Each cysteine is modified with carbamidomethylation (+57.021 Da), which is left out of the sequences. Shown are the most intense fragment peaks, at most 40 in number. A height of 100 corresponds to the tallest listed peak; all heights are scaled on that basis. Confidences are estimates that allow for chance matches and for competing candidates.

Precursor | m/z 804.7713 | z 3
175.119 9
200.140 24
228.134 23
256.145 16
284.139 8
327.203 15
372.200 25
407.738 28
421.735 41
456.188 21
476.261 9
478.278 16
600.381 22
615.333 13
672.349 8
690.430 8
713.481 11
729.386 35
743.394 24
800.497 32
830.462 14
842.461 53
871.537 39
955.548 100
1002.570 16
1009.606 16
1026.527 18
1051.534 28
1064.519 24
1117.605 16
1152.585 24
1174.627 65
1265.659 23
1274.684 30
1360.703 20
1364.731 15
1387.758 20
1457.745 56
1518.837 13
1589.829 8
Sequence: GLIHGHQVIPWGDMASLALLQR
Reliability: 0.99
Mods: none; Precursor error: +1.0 ppm; Species: Homo sapiens; Neutral mass: 2411.292 Da
Explained peaks: y(1) 175.119; y(5) 600.381; y(7) 800.497; y(8) 871.537; y(9) 1002.570; y(10) 1117.605; y(11) 1174.627; y(12) 1360.703; y(13) 1457.745; y(13)(2+) 729.386; b(5) 478.278; b(6) 615.333; b(7) 743.394; b(7)(2+) 372.200; b(8) 842.461; b(8)(2+) 421.735; b(9) 955.548; y(12)-NH3(2+) 672.349; QV-CO internal 200.140; QV internal 228.134; PW-CO internal 256.145; PW internal 284.139; PWGD internal 456.188

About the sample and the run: Biological source: Homo sapiens. Sample details: run type: fraction series; strain: Hep3B; material: cells; health: hepatocellular carcinoma; method: Q Exactive, data-dependent LC-MS/MS; fraction: fraction 20. Fragmentation method: HCD.